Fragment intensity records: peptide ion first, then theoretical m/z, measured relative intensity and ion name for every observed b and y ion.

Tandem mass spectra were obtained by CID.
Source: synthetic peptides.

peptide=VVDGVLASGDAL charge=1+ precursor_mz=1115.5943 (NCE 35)
371.193,2 (b4+)
375.187,1 (y4+)
462.219,7 (y5+)
470.261,4 (b5+)
533.257,17 (y6+)
583.345,12 (b6+)
646.341,34 (y7+)
654.382,35 (b7+)
741.414,12 (b8+)
745.409,5 (y8+)
798.436,9 (b9+)
802.430,7 (y9+)
913.463,65 (b10+)
917.457,58 (y10+)
984.500,100 (b11+)
1016.526,6 (y11+)

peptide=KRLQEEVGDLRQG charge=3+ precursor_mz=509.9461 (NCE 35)
199.647,1 (b3++)
204.098,3 (y2+)
237.145,1 (y4++)
263.677,2 (b4++)
285.203,2 (b2+)
323.169,2 (y6++)
328.198,6 (b5++)
360.199,9 (y3+)
372.704,7 (y7++)
392.719,22 (b6++)
398.287,4 (b3+)
437.225,2 (y8++)
442.253,50 (b7++)
470.764,5 (b8++)
473.283,83 (y4+)
526.346,6 (b4+)
528.278,29 (b9++)
584.820,3 (b10++)
588.310,19 (y5+)
622.318,1 (y11++)
645.331,100 (y6+)
655.389,7 (b5+)
662.870,12 (b11++)
700.368,8 (y12++)
726.900,3 (b12++)
744.400,28 (y7+)
784.431,12 (b6+)
873.442,7 (y8+)
883.500,3 (b7+)
940.521,1 (b8+)
1002.485,1 (y9+)
1055.548,1 (b9+)

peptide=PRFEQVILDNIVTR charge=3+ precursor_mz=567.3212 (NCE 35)
175.119,4 (y1+)
201.118,1 (b3++)
244.663,1 (y4++)
254.161,3 (b2+)
276.167,30 (y2+)
301.685,2 (y5++)
329.669,13 (b5++)
359.198,3 (y6++)
375.235,94 (y3+)
379.203,59 (b6++)
401.230,2 (b3+)
415.740,28 (y7++)
435.745,79 (b7++)
472.282,19 (y8++)
488.319,16 (y4+)
492.287,57 (b8++)
521.816,6 (y9++)
530.272,8 (b4+)
549.801,70 (b9++)
585.846,4 (y10++)
602.362,26 (y5+)
606.822,43 (b10++)
650.367,5 (y11++)
658.331,15 (b5+)
663.364,100 (b11++)
712.898,53 (b12++)
717.389,90 (y6+)
723.901,2 (y12++)
757.399,71 (b6+)
763.422,12 (b13++)
801.952,1 (y13++)
830.473,98 (y7+)
870.483,38 (b7+)
943.557,14 (y8+)
983.567,3 (b8+)
1042.625,1 (y9+)
1098.594,2 (b9+)
1212.637,1 (b10+)

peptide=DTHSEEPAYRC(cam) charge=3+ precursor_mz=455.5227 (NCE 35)
179.048,1 (y1+)
217.082,1 (b2+)
221.090,1 (b4++)
249.610,3 (y3++)
285.611,1 (b5++)
333.655,100 (y5++)
335.150,9 (y2+)
350.133,15 (b6++)
354.141,1 (b3+)
398.176,1 (y6++)
398.659,17 (b7++)
434.178,29 (b8++)
441.173,1 (b4+)
462.698,1 (y7++)
498.213,36 (y3+)
515.709,5 (b9++)
569.250,11 (y4+)
570.215,7 (b5+)
574.743,1 (y9++)
666.303,16 (y5+)
699.258,34 (b6+)
795.345,1 (y6+)
796.311,1 (b7+)
867.348,1 (b8+)
924.388,1 (y7+)
1011.420,1 (y8+)

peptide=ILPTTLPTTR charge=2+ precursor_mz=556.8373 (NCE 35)
175.119,1 (y1+)
227.175,3 (b2+)
276.167,1 (y2+)
324.228,1 (b3+)
344.703,1 (y6++)
377.214,1 (y3+)
395.227,1 (y7++)
425.276,1 (b4+)
443.753,100 (y8++)
474.267,5 (y4+)
500.295,1 (y9++)
526.324,1 (b5+)
587.351,2 (y5+)
639.408,3 (b6+)
688.399,1 (y6+)
736.460,1 (b7+)
789.446,1 (y7+)
837.508,1 (b8+)
886.499,13 (y8+)
938.556,1 (b9+)
999.583,1 (y9+)

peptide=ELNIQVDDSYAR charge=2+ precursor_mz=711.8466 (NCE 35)
243.134,2 (b2+)
246.156,3 (y2+)
357.177,15 (b3+)
363.656,1 (y6++)
409.219,6 (y3+)
413.190,1 (y7++)
470.261,15 (b4+)
477.220,1 (y8++)
496.251,11 (y4+)
598.320,8 (b5+)
611.278,13 (y5+)
647.325,2 (y11++)
697.388,10 (b6+)
726.305,72 (y6+)
812.415,3 (b7+)
825.374,75 (y7+)
927.442,3 (b8+)
953.432,100 (y8+)
1014.474,2 (b9+)
1066.516,17 (y9+)
1177.537,1 (b10+)
1180.559,10 (y10+)
1248.574,2 (b11+)
1293.643,1 (y11+)

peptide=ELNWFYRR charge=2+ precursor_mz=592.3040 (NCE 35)
175.119,7 (y1+)
243.134,2 (b2+)
321.180,2 (y4++)
331.220,2 (y2+)
357.177,4 (b3+)
414.219,9 (y5++)
471.241,15 (y6++)
494.283,4 (y3+)
505.248,1 (b7++)
527.783,100 (y7++)
543.256,2 (b4+)
641.352,6 (y4+)
690.325,1 (b5+)
827.431,3 (y5+)
853.388,1 (b6+)
941.474,1 (y6+)
1009.489,23 (b7+)
1054.558,1 (y7+)

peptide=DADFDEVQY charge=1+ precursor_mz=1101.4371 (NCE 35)
302.098,1 (b3+)
310.140,1 (y2+)
449.167,5 (b4+)
538.251,2 (y4+)
564.194,7 (b5+)
653.278,2 (y5+)
693.236,35 (b6+)
792.305,100 (b7+)
800.346,3 (y6+)
915.373,3 (y7+)
920.363,71 (b8+)
986.410,1 (y8+)

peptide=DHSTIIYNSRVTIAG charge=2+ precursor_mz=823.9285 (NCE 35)
253.093,7 (b2+)
260.160,1 (y3+)
340.125,2 (b3+)
352.208,1 (y7++)
361.208,1 (y4+)
409.230,1 (y8++)
415.706,1 (b7++)
441.173,4 (b4+)
460.277,2 (y5+)
472.727,1 (b8++)
516.243,1 (b9++)
547.304,2 (y10++)
554.257,13 (b5+)
594.294,4 (b10++)
616.378,4 (y6+)
643.828,11 (b11++)
654.370,1 (y12++)
667.341,21 (b6+)
694.352,34 (b12++)
697.886,1 (y13++)
703.410,7 (y7+)
750.894,75 (b13++)
766.415,13 (y14++)
786.412,100 (b14++)
817.453,9 (y8+)
830.404,3 (b7+)
944.447,4 (b8+)
980.516,36 (y9+)
1031.479,3 (b9+)
1093.600,39 (y10+)
1187.580,5 (b10+)
1206.684,14 (y11+)
1286.649,8 (b11+)
1307.732,11 (y12+)
1387.696,3 (b12+)
1394.764,15 (y13+)

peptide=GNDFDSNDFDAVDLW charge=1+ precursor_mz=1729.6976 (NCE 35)
532.277,1 (y4+)
549.194,2 (b5+)
603.314,1 (y5+)
636.226,2 (b6+)
718.341,1 (y6+)
750.269,2 (b7+)
865.296,13 (b8+)
865.409,13 (y7+)
980.436,4 (y8+)
1012.364,10 (b9+)
1094.479,5 (y9+)
1127.391,19 (b10+)
1181.511,19 (y10+)
1198.428,17 (b11+)
1296.538,4 (y11+)
1297.497,55 (b12+)
1412.524,39 (b13+)
1443.606,7 (y12+)
1525.608,100 (b14+)
1558.633,3 (y13+)
1672.676,1 (y14+)